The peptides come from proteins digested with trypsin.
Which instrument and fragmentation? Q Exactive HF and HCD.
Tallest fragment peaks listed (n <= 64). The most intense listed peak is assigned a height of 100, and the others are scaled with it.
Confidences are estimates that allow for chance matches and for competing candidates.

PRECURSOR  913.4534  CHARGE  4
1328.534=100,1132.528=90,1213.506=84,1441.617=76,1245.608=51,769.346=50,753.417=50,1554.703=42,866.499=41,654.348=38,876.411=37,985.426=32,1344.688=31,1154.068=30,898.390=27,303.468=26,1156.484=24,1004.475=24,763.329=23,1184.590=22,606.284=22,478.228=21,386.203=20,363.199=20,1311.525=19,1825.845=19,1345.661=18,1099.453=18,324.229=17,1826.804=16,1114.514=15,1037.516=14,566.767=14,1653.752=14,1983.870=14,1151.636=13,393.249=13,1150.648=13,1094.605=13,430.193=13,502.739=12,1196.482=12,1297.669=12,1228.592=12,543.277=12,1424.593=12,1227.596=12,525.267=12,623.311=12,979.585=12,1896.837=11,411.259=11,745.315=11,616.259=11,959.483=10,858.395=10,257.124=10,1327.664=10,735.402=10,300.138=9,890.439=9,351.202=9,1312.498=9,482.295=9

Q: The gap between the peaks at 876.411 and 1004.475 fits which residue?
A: The difference is 128.064, which corresponds to glutamine (Q), residue mass 128.059.

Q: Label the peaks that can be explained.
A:
QQ internal: 257.124
PLL internal: 324.229
y3: 363.199
b5: 386.203
PLLS internal: 411.259
y4: 478.228
PLLSA internal: 482.295
y5: 606.284
b7: 616.259
b8-H2O: 745.315
b8: 763.329
y6: 769.346
b9-H2O: 858.395
b9: 876.411
y7: 898.390
y8: 985.426
b10: 1004.475
y9: 1099.453
b11-H2O: 1114.514
b11: 1132.528
y22++: 1154.068
y10: 1156.484
y11-NH3: 1196.482
y11: 1213.506
b12-H2O: 1227.596
b12-NH3: 1228.592
b12: 1245.608
y12-NH3: 1311.525
b13-NH3: 1327.664
y12: 1328.534
b13: 1344.688
y13-NH3: 1424.593
y13: 1441.617
y14: 1554.703
y15: 1653.752
y17: 1825.845
y18: 1896.837
y19: 1983.870

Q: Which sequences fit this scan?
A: AGSAVDDFIQQLVPLLSAGDVIIDGGNSEYQDTSR, very strong

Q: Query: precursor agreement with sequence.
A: theoretical_mz=913.4510; error=+2.7 ppm.